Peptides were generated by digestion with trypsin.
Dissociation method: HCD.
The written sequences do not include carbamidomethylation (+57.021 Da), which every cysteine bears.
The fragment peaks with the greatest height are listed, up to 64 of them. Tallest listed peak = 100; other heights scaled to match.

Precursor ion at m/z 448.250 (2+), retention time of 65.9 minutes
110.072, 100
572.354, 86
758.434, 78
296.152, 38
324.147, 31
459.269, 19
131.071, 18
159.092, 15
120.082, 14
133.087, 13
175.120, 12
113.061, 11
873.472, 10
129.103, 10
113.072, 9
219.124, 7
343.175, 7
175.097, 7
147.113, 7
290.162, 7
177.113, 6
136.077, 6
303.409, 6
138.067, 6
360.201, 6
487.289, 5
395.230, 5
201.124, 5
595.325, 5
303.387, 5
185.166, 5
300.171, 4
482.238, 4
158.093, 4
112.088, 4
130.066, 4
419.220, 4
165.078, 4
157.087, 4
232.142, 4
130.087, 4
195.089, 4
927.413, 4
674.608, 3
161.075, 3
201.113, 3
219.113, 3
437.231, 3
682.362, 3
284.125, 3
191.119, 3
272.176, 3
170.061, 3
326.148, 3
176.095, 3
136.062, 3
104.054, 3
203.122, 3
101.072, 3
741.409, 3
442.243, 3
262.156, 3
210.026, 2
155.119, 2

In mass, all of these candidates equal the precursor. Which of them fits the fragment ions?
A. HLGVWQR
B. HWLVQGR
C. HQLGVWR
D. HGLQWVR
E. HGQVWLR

HWLVQGR (B). For the b and y ions, the match counts are 2 for A, 8 for B, 2 for C, 3 for D and 3 for E.

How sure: very strong
Assignments: 175.12 y1, 232.14 y2, 360.20 y3, 459.27 y4, 572.35 y5, 758.43 y6, 324.15 b2, 437.23 b3, 158.09 y1-NH3, 343.18 y3-NH3, 442.24 y4-NH3, 741.41 y6-NH3, 419.22 b3-H2O, 296.15 a2, 272.18 internal WL-CO, 300.17 internal WL, 101.07 imm Q, 110.07 imm H, 112.09 imm R-NH3, 159.09 imm W